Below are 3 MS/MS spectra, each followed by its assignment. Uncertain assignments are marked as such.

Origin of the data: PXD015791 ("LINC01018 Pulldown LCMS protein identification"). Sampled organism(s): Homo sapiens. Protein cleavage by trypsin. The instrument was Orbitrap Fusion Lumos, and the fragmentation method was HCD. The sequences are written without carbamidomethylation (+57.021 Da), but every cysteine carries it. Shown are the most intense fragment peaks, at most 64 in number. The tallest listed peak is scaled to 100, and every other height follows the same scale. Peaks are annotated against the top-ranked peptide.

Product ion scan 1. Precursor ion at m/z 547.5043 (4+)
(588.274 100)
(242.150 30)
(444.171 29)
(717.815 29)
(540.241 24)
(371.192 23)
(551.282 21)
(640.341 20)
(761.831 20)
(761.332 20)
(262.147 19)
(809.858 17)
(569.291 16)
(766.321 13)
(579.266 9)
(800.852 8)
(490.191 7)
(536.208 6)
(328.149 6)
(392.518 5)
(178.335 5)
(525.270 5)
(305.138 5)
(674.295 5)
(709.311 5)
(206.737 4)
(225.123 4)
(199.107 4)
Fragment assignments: y6 at 640.341, y11^2 at 588.274, y11^3 at 392.518, y13^2 +GD at 674.295, y14^2 +S at 717.815, y15^2 +S at 761.332, y16^2 +P at 809.858, y16^3 at 540.241, b2 +LQ at 242.150, b3 +E at 371.192, b5 +PT at 569.291, y11-H2O^2 at 579.266, y16-H2O^2 at 800.852, b2-NH3 at 225.123, b5-H2O at 551.282, int PT at 199.107, int EPT at 328.149, int PSSGD at 444.171, int PGEHD at 536.208, y15^2 isotope at 761.831
Match: LQEPTPSSGDPGEHDPASTHK (confidence 0.90)
Chemical formula: C91H139N27O36
Observed mass: 2185.988 Da

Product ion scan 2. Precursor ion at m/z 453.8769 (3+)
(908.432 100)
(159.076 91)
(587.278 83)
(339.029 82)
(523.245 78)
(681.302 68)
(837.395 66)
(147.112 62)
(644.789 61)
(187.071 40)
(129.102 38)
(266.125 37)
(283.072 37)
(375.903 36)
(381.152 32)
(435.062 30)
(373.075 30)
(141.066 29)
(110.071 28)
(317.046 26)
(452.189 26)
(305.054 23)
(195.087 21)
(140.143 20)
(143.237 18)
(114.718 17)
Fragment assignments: y1 +K at 147.112, y6 at 681.302, y9 +AGV at 908.432, y12^2 +AGH at 587.278, y13^2 +D at 644.789, b2 +AD at 187.071, b5 +AGH at 452.189, b10 at 837.395, y1-H2O at 129.102, a2 at 159.076, int GH at 195.087, int AGH at 266.125, int DAGH at 381.152, imm. H at 110.071
Match: ADAGHAGVSANMMK (confidence 0.90)
Chemical formula: C54H90N18O19S2
Observed mass: 1358.609 Da

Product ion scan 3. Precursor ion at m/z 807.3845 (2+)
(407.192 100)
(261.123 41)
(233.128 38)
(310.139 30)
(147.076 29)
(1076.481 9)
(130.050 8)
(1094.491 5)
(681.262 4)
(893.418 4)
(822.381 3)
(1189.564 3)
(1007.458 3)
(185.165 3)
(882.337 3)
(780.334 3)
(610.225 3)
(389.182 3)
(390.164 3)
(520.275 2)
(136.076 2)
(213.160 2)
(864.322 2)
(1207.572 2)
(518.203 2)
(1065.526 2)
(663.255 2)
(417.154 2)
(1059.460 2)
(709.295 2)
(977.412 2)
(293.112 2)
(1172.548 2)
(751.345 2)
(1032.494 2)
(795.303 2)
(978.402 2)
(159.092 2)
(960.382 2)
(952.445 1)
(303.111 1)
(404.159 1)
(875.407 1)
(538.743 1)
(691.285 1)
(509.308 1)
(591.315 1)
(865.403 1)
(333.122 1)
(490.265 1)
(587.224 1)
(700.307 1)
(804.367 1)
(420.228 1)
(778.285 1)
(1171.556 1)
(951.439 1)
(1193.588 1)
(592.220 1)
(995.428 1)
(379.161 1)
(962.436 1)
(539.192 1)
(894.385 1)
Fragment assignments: none made
Match: no reliable match
Observed mass: 1612.754 Da